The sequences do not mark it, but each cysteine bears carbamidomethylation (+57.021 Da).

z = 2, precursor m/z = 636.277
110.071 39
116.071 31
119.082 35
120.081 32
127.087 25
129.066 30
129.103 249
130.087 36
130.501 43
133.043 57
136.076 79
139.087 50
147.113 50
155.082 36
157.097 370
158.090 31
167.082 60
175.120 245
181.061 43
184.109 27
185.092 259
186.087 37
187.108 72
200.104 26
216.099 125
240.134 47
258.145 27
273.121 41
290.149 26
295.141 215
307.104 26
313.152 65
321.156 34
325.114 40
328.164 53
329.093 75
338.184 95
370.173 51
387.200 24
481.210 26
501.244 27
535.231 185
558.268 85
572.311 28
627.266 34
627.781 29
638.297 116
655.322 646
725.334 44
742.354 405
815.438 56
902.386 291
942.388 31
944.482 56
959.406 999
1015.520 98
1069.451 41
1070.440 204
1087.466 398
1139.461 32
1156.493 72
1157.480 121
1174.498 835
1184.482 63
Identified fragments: int PG-CO = 127.087; imm. C(cam) = 133.043; imm. Y = 136.076; int PG = 155.082; a2 = 157.097; y1-NH3 = 158.090; b2-H2O = 167.082; y1 = 175.120; b2 = 185.092; int QG = 186.087; int SQ = 216.099; int SQG = 273.121; b3-H2O = 295.141; b3 = 313.152; y2-NH3 = 321.156; y5 2+ = 328.164; y2 = 338.184; b4 = 370.173; int PGYY = 481.210; y3 = 501.244; y9-H2O 2+ = 535.231; y4 = 558.268; y5-NH3 = 638.297; y5 = 655.322; y6-NH3 = 725.334; y6 = 742.354; y7 = 902.386; y8-NH3 = 942.388; y8 = 959.406; y9-H2O = 1069.451; y9-NH3 = 1070.440; y9 = 1087.466; y10-H2O = 1156.493; y10-NH3 = 1157.480; y10 = 1174.498
Suggested sequence: PSQGCSPGYYR
How sure: 99%
Chemical formula: C54H78N16O18S
Matched intensity: 82%
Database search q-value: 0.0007
Protein's organism: Homo sapiens
Residues whose order the peaks leave open: none

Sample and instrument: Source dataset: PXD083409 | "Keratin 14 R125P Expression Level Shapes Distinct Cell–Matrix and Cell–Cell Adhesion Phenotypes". Biological source: Homo sapiens. Conditions of this sample: material: integrin adhesion complexes from keratinocytes; time: 72 h culture; extract: DTBP-crosslinked integrin adhesion complex isolation, in-gel trypsin digestion. The peptides result from digestion with trypsin. The data come from Q Exactive HF.